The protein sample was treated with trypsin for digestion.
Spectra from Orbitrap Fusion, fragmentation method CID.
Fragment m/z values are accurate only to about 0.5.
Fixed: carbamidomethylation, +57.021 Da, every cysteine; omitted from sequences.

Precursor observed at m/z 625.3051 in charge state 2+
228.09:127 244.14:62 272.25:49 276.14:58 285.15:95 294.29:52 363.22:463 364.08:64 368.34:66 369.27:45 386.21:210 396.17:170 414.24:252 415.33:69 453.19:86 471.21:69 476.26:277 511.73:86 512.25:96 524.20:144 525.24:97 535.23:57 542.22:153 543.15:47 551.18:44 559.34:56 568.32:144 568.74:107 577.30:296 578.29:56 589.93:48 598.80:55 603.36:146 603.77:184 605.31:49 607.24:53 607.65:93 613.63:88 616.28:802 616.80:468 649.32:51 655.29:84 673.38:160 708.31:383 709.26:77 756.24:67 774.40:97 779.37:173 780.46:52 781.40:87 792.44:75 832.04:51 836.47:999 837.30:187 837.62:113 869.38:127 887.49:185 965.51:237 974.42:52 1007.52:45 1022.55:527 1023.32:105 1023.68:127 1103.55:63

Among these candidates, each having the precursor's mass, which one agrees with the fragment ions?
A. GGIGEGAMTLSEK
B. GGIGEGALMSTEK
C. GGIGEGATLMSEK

Option: A; peptide: GGIGEGAMTLSEK.

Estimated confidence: 0.99
Fragment ions:
m/z 228.09: b3
m/z 276.14: y2
m/z 285.15: b4
m/z 363.22: y3
m/z 364.08: y3 M+1
m/z 386.21: a5
m/z 396.17: b5-18
m/z 414.24: b5
m/z 415.33: b5 M+1
m/z 453.19: b6-18
m/z 471.21: b6
m/z 476.26: y4
m/z 511.73: y10(2+)
m/z 524.20: b7-18
m/z 542.22: b7
m/z 543.15: b7 M+1
m/z 568.32: y11(2+)
m/z 577.30: y5
m/z 578.29: y5 M+1
m/z 616.28: precursor-18(2+)
m/z 655.29: b8-18
m/z 673.38: b8
m/z 708.31: y6
m/z 709.26: y6 M+1
m/z 774.40: b9
m/z 779.37: y7
m/z 780.46: y7 M+1
m/z 836.47: y8
m/z 837.30: y8 M+1
m/z 869.38: b10-18
m/z 887.49: b10
m/z 965.51: y9
m/z 974.42: b11
m/z 1022.55: y10
m/z 1103.55: b12